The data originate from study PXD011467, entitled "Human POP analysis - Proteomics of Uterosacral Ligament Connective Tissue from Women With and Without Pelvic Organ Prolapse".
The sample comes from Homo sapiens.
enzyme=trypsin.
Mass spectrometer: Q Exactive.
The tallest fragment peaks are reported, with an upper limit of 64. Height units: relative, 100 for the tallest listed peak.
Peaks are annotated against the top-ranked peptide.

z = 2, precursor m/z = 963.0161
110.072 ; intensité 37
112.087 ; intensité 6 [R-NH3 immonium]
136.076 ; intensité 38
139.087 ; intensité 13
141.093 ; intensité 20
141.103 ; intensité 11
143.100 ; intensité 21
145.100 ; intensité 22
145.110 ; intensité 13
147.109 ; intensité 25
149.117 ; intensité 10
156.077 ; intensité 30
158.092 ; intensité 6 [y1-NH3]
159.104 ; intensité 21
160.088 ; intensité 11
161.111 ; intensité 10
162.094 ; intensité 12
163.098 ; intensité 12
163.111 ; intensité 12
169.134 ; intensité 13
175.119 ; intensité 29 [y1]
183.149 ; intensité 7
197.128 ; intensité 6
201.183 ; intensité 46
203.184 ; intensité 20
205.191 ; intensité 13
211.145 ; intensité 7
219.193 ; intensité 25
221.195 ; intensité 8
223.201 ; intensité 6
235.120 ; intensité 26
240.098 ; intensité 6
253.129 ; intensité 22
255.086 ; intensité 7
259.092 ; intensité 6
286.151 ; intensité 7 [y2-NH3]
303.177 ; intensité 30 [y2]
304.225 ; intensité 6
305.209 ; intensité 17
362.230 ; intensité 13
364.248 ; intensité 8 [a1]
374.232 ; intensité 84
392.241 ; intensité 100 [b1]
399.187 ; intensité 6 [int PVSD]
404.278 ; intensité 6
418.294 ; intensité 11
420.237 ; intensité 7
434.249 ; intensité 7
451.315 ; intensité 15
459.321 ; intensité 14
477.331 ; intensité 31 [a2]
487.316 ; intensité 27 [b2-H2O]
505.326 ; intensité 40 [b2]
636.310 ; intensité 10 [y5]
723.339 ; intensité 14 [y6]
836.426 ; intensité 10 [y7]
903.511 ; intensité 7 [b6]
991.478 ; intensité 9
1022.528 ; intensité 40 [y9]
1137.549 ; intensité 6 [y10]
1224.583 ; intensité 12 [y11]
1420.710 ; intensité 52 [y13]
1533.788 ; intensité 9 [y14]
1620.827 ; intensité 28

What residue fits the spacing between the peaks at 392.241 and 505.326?
Between the peaks lies a gap of 113.085, matching leucine or isoleucine (L/I), for which the residue mass is 113.084.

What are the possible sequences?
  [iTRAQ8plex]-SLPVSDSVLSGFEQR - confident, 99%

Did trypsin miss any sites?
The peptide contains none.

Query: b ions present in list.
b1, b2 and b6.